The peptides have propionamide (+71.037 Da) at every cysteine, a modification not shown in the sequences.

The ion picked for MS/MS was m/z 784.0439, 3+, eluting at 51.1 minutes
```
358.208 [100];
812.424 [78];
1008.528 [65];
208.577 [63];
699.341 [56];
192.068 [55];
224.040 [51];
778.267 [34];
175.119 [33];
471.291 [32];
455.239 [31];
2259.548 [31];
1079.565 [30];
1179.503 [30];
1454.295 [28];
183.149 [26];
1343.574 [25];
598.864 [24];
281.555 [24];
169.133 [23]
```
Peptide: TSRPQELPVYSDDFEDLPNK 90%
Modifications: none | Chemical formula: C103H156N26O37 | Matched intensity: 39% | Bond coverage: 6 of 19 | Taxon: Mus musculus
Peak labels:
  358.208 y3
  812.424 b7
  699.341 b6
  471.291 y4
  455.239 b8++
  1179.503 y10

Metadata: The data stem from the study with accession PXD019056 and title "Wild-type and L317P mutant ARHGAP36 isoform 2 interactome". The sample is from Mus musculus. Experimental condition: strain: NIH-3T3; material: fibroblast cells; treatment: retroviral transduction of ARHGAP36-LAP; time: 24 hours after transduction; medium: DMEM with 10% calf serum; extract: LAP tandem affinity purification (anti-GFP and S-protein beads), on-bead digest. Digestion: trypsin.